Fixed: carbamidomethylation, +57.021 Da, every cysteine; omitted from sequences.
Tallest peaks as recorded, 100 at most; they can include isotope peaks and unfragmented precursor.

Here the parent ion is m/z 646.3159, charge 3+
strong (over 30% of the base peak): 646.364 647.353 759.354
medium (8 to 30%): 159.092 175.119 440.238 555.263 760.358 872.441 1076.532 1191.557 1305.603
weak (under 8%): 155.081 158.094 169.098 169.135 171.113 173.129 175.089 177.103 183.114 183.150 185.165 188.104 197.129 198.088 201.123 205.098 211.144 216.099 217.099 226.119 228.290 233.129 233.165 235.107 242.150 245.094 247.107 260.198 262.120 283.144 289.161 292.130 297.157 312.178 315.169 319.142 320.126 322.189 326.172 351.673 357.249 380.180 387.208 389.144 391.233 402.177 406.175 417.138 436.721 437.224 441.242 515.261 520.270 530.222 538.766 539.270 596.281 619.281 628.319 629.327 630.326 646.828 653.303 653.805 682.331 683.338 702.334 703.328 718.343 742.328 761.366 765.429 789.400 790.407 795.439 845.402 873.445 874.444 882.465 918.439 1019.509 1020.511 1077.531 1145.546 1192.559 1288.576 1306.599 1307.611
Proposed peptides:
  LGFNTVNN[Deamidated]GFLGFDQHR, probability 99%
Monoisotopic mass: 1935.9228 Da
Backbone bonds with an ion: 12 of 16
Stretches of unproven order: L1-G2, F3-V6
Annotation:
mz,ion
175.119,y1 +R
312.178,y2 +H
440.238,y3 +Q
555.263,y4 +D
702.334,y5 +F
351.673,y5++
759.354,y6 +G
380.180,y6++
872.441,y7 +L
436.721,y7++
1019.509,y8 +F
1076.532,y9 +G
538.766,y9++
1191.557,y10 +N[Deamidated]
596.281,y10++
1305.603,y11 +N
653.303,y11++
171.113,b2 +LG
918.439,b9
158.094,y1-NH3
742.328,y6-NH3
1288.576,y11-NH3
515.261,b5-H2O
173.129,int(TV-CO)
177.103,int(GF-CO)
183.114,int(TV-H2O)
188.104,int(NT-CO)
198.088,int(NT-H2O)
201.123,int(TV)
205.098,int(GF)
216.099,int(NT)
262.120,int(FN)
297.157,int(NTV-H2O)
315.169,int(NTV)
319.142,int(GFN)
320.126,int(N[Deamidated]GF)
437.224,y7++ M+1
441.242,y3 M+1
539.270,y9++ M+1
653.805,y11++ M+1
760.358,y6 M+1
761.366,y6 M+2
873.445,y7 M+1
874.444,y7 M+2
1020.511,y8 M+1
1077.531,y9 M+1
1192.559,y10 M+1
1306.599,y11 M+1
1307.611,y11 M+2

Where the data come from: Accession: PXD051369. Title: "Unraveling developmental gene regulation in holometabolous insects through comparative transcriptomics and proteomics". The sample under study is from Bombyx mori. Experimental condition: material: whole animal; time: egg, freshly laid (white); stage: egg. Proteolysis: trypsin. Instrument: Orbitrap Exploris 480 (fragmentation by HCD).